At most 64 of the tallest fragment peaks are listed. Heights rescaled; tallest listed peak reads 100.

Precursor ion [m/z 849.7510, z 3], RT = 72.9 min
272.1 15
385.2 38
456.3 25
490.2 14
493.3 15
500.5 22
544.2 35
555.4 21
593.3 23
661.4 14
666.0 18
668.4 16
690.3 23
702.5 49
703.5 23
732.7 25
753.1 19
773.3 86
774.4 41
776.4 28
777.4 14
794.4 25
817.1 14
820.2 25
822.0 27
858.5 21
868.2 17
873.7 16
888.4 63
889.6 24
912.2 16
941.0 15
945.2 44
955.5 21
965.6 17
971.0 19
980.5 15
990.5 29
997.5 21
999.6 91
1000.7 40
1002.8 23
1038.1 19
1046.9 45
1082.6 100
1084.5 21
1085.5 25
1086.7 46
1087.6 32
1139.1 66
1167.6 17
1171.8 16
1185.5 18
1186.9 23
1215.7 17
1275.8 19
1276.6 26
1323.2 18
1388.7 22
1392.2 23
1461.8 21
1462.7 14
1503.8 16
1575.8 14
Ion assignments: 272.1 (y2 +PR) | 385.2 (y3 +L) | 456.3 (y4 +A) | 555.4 (y5 +V) | 702.5 (y6 +F) | 999.6 (y9 +PEA) | 500.5 (y9^2) | 1086.7 (y10 +S) | 1215.7 (y11 +E) | 732.7 (y13^2 +TF) | 773.3 (b7) | 493.3 (b9^2 +DP) | 1084.5 (b10 +V) | 1185.5 (b11 +T) | 593.3 (b11^2) | 1046.9 (b19^2) | 971.0 (y18-H2O^2) | 490.2 (a4) | 1186.9 (b22^2 or y22^2) | 703.5 (y6 M+1) | 774.4 (b7 M+1) | 1000.7 (y9 M+1) | 1087.6 (y10 M+1)
First choice: C(+71.04)EDVAALDPVTFESPEAFVALPR, moderate, 75%; alternatively something else, very weak, 25%
Observed mass: 2546.231 Da

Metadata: Species listed for the study: Mus musculus and Rattus norvegicus. Sample conditions: material: brain membrane fraction; treatment: affinity purification with anti-NRX1-3; method: Orbitrap Elite, CID top10. Enzymatic digestion was performed using trypsin. The data were collected using CID fragmentation. The fragment scans are low resolution (about ±0.5 m/z).